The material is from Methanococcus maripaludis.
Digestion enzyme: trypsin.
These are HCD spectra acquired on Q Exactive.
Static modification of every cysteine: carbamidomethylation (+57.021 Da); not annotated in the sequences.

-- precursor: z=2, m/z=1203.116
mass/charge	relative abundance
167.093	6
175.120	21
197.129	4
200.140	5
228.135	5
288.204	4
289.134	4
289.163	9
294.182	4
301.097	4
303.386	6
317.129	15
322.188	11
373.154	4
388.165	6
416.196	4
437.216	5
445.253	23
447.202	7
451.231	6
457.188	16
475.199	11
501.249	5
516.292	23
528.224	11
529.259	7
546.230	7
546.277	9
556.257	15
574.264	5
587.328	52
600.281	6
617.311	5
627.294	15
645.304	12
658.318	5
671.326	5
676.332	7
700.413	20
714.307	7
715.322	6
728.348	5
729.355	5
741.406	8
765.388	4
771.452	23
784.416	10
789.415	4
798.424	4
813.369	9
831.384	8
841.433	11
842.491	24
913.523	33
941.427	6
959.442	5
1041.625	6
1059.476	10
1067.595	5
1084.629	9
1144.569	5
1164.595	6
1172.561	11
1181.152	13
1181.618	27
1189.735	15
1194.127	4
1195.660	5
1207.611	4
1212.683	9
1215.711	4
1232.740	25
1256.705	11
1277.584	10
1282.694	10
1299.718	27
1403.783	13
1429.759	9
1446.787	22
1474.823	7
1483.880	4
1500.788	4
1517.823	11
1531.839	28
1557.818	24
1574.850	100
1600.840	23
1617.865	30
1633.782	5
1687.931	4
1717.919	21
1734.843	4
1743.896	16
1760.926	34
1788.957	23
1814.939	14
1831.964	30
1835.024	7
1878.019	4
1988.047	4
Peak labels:
- 175.12: y1 +R
- 289.16: y2 +N
- 445.25: y4 +GV
- 516.29: y5 +A
- 587.33: y6 +A
- 700.41: y7 +I
- 771.45: y8 +A
- 842.49: y9 +A
- 913.52: y10 +A
- 1084.63: y11 +K(carb)
- 1212.68: y12 +Q
- 1299.72: y13 +S
- 1446.79: y14 +F
- 1517.82: y15 +A
- 1574.85: y16 +G
- 1760.93: y17 +W
- 1831.96: y18 +A
- 1988.05: y20 +GV
- 475.20: b5
- 574.26: b6 +V
- 645.30: b7 +A
- 831.38: b8 +W
- 959.44: b10 +GA
- 1067.60: y11-NH3
- 1195.66: y12-NH3
- 1282.69: y13-NH3
- 1429.76: y14-NH3
- 1500.79: y15-NH3
- 1557.82: y16-NH3
- 1743.90: y17-NH3
- 1814.94: y18-NH3
- 1144.57: y23-H2O^2
- 457.19: b5-H2O
- 556.26: b6-H2O
- 627.29: b7-H2O
- 813.37: b8-H2O
- 941.43: b10-H2O
- 447.20: a5
- 617.31: a7
- 228.14: internal GVA
- 317.13: internal CGV
- 388.17: internal CGVA
Possible identities: {"VGTCGVAWGAFSQK(carb)AAAIAAGVNR": "90%"}
Modified residues: carbamylation on K14
Monoisotopic mass: 2404.2070 Da
Intensity explained: 58%
Backbone bonds with an ion: 19 of 23
Source protein: Acetyl-CoA decarbonylase/synthase complex subunit alpha (cdhA, A0A2L1C7U5)
Protein positions: 617-640
Protein's organism: Methanococcus maripaludis
Observed mass: 2404.217 Da
Residues whose order the peaks leave open: V1-C4, G21-V22